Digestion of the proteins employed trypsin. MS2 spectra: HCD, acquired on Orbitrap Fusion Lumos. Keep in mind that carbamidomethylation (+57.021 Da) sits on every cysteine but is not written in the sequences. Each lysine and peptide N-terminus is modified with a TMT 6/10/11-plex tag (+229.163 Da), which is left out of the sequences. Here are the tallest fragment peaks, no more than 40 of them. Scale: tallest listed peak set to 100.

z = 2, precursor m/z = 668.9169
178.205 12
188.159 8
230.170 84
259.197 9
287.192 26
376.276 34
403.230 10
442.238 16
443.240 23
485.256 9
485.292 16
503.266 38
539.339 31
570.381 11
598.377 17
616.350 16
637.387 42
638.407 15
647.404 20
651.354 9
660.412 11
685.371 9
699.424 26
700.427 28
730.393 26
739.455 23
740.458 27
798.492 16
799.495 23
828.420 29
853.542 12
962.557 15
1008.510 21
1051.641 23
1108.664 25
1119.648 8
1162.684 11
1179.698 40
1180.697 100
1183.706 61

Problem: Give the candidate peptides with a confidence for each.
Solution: GPTLTVYK
Confidence in the match: almost certain, 99%
Close rivals: -

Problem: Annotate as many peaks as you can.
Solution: cleaved tag = 230.170; a1 = 259.197; b1 = 287.192; y1 = 376.276; b3 = 485.292; y2 = 539.339; a4 = 570.381; b4 = 598.377; y3 = 638.407; b5 = 699.424; y4 = 739.455; b6 = 798.492

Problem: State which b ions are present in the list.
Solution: b1, b3, b4, b5 and b6.

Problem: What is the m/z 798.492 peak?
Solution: The peak at m/z 798.492 is b6: the first 6 residues (GPTLTV), charge 1+.

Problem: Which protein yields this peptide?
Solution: Cullin-1 (Cul1, Q9WTX6), residues 222 to 229.

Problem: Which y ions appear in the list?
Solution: y1, y2, y3 and y4.